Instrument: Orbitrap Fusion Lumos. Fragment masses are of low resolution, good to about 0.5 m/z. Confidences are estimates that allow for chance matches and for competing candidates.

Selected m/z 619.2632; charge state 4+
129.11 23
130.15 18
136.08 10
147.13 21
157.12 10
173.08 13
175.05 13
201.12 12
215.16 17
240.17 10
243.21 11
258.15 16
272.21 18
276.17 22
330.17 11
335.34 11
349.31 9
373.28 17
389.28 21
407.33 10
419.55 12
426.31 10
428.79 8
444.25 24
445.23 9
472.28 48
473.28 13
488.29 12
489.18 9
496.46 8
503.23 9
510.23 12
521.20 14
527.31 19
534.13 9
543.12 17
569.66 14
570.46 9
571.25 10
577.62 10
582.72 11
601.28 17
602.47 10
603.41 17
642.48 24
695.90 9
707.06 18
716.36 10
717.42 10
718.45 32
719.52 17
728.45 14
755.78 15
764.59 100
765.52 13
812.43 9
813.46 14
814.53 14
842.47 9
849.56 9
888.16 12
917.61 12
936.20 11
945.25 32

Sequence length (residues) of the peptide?
Its length is 21 residues.

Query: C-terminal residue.
It is lysine (K).

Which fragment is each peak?
y1 +K (147.13), y2 +E (276.17), y3 +L (389.28), y4 +V (488.29), y5 +D (603.41), y6 +D (718.45), y7 +M (849.56), b3 +RES (373.28), b4 +V (472.28), b13^2+ (755.78), b14^2+ +D (813.46), b7-H3PO4^2+ (349.31), b8-H3PO4 (812.43), b12-H3PO4^2+ (642.48), b13-H3PO4^2+ (707.06), b14-H3PO4^2+ (764.59), b17-H3PO4^2+ (945.25), a4 (444.25), a1 or y1-H2O (129.11), a2 or y2-H2O (258.15), b4 isotope (473.28), y6 isotope (719.52)

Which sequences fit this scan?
{"RESVVS[+79.9663]GDDRAEEDMDDVLEK": 0.99}

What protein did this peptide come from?
Microtubule-associated protein 1B (Map1b, P14873), residues 987 to 1007.